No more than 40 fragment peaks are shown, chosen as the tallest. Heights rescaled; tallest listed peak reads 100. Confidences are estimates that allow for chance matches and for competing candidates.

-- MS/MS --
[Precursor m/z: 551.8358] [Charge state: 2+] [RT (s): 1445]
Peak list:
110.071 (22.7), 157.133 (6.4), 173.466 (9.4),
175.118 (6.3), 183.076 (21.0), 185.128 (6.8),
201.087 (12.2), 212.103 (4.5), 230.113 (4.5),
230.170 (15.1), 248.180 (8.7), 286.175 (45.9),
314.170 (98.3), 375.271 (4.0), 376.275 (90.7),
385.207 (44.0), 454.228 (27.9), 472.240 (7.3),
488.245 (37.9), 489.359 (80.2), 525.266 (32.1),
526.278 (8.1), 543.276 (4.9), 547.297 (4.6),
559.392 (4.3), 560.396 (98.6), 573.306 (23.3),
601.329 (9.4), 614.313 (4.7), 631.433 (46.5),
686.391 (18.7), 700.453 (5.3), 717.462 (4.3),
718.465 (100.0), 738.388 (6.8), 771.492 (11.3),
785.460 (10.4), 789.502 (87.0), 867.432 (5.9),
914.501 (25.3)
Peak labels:
376.28	y1
489.36	y2
560.40	y3
631.43	y4
718.47	y5
789.50	y6
201.09	b2
314.17	b3
385.21	b4
472.24	b5
543.28	b6
614.31	b7
700.45	y5-H2O
771.49	y6-H2O
183.08	b2-H2O
454.23	b5-H2O
525.27	b6-H2O
286.18	a3
157.13	int(AI-CO)
185.13	int(AI)
212.10	int(ASA-H2O)
230.11	int(ASA)
230.17	whole tag
Call: (ac)-SAIASAALK(tmt) (99%)
Modified residues: acetylation on the N-terminus and a TMT 6/10/11-plex tag on K9
Chemical formula: C46[13C]4H88N11[15N]O15
Calculated mass: 1101.6597 Da
Share of listed intensity explained: 80%
Backbone bonds with an ion: 7 of 8
Neutral mass: 1101.657 Da

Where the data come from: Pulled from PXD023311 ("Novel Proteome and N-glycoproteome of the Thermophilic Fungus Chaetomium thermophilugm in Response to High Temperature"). Sample origin: Thermochaetoides thermophila. Peptides were generated by digestion with trypsin. MS2 spectra: HCD, acquired on Q Exactive Plus.